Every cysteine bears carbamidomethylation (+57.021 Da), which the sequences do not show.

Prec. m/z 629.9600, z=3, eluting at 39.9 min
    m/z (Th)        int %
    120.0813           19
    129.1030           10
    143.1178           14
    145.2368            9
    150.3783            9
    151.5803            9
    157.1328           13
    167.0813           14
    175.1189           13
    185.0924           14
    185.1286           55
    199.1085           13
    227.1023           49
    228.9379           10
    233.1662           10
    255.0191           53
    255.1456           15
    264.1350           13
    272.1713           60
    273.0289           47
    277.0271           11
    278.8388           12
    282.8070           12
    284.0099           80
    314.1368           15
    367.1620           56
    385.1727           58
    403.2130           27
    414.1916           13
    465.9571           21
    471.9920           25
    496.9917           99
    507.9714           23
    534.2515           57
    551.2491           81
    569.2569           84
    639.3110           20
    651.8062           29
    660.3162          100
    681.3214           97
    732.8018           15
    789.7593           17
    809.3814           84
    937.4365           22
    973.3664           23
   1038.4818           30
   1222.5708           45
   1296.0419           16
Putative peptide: PESAPSPPSTQQFMMPR
Match probability: 99%
Modifications: none; Formula: C81H126N22O26S2; Precursor error: -3.9 ppm; Backbone bonds with an ion: 13 of 16; Neutral mass: 1886.858 Da; Residues whose order the peaks leave open: P1-E2, P5-S6, P8-S9
Peak assignments:
| m/z | ion |
|---|---|
| 120.0813 | immonium F |
| 167.0813 | int(PS-H2O) |
| 175.1189 | y1+ |
| 185.0924 | int(PS) |
| 199.1085 | a2+ |
| 227.1023 | b2+ |
| 255.1456 | y2-NH3+ |
| 272.1713 | y2+ |
| 314.1368 | b3+ |
| 367.1620 | b4-H2O+ |
| 385.1727 | b4+ |
| 403.2130 | y3+ |
| 534.2515 | y4+ |
| 551.2491 | b6-H2O+ |
| 569.2569 | b6+ |
| 639.3110 | int(PPSTQQ) |
| 651.8062 | y11-NH3++ |
| 660.3162 | y11++ |
| 681.3214 | y5+ |
| 809.3814 | y6+ |
| 937.4365 | y7+ |
| 1038.4818 | y8+ |
| 1222.5708 | y10+ |

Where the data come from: The sample was taken from Homo sapiens. Precursors were fragmented using HCD.